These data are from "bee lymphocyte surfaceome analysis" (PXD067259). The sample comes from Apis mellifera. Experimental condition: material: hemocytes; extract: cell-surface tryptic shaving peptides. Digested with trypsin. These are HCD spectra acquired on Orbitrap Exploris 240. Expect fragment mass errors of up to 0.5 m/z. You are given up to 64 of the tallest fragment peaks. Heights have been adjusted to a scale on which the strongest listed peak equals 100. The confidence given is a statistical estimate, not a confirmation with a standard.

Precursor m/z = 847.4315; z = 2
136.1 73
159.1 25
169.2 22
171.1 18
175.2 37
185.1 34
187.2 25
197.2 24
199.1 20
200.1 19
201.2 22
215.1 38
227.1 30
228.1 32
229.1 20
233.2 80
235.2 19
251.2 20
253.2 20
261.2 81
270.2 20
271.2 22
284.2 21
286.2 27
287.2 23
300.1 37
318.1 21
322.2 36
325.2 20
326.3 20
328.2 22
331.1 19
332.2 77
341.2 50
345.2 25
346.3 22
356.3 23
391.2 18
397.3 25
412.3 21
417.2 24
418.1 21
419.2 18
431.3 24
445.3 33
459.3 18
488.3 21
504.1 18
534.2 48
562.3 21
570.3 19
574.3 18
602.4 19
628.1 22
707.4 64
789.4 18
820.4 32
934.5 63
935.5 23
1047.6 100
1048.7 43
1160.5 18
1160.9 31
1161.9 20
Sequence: SDPYAIINIGAQEFR (confidence 0.99)
Mods: none
Monoisotopic mass: 1692.8471 Da
Mass error: +0.8 ppm
Bonds covered: 8 of 14
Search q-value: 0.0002
Protein: Extended synaptotagmin-1 isoform X1 (LOC413001, A0A7M7GXP4)
Location: 321-335
Observed mass: 1692.848 Da
Fragment annotation:
immonium Y	136.1
y_1	175.2
b_2-H2O	185.1
b_3	300.1
y_2	322.2
b_4-H2O	445.3
b_5	534.2
y_4-NH3	562.3
y_6	707.4
y_7	820.4
y_8	934.5
y_8 isotope	935.5
y_9	1047.6
y_9 isotope	1048.7
y_10	1160.9
y_10 isotope	1161.9